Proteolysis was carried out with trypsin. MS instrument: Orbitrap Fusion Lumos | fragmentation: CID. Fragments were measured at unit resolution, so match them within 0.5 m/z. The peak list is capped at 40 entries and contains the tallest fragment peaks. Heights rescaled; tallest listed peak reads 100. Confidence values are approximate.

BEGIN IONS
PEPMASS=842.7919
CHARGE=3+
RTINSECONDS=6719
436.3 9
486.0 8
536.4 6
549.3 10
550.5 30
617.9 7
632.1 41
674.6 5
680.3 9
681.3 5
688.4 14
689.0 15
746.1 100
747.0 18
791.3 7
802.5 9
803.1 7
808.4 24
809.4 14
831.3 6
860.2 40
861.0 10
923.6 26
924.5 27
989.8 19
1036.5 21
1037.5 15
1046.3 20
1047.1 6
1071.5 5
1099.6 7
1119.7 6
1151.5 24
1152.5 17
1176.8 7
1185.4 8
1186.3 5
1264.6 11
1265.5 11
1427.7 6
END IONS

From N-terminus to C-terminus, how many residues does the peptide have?
18 residues long.

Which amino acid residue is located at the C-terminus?
Arginine (R).

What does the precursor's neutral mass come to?
With 1.00728 as the proton mass, (m/z − 1.00728) × 3 = 2525.354 Da.

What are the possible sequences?
[TMT6plex]-RPVLFQEYLDIDQMIFNR, confident, 99%

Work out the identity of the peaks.
y3 436.3, y4 549.3, y5 680.3, y6 808.4, y7 923.6, y8 1036.5, y9 1151.5, y10 1264.6, y11 1427.7, b6²⁺ 486.0, b7 1099.6, b7²⁺ 550.5, b8²⁺ 632.1, b9²⁺ 688.4, b10²⁺ 746.1, b11²⁺ 802.5, b12²⁺ 860.2, b14²⁺ 989.8, b15²⁺ 1046.3, b16²⁺ 1119.7, b17²⁺ 1176.8, y6-NH3 791.3, y5 isotope 681.3, y6 isotope 809.4, y8 isotope 1037.5, y9 isotope 1152.5, y10 isotope 1265.5

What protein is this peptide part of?
Amine oxidase [copper-containing] 3 (AOC3, Q16853), residues 169 to 186.

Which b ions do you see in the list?
b6, b7, b8, b9, b10, b11, b12, b14, b15, b16 and b17.

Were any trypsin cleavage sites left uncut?
No, none.

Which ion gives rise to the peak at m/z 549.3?
The ion y4 gives the peak at m/z 549.3; it corresponds to the last 4 residues (IFNR), charge 1+.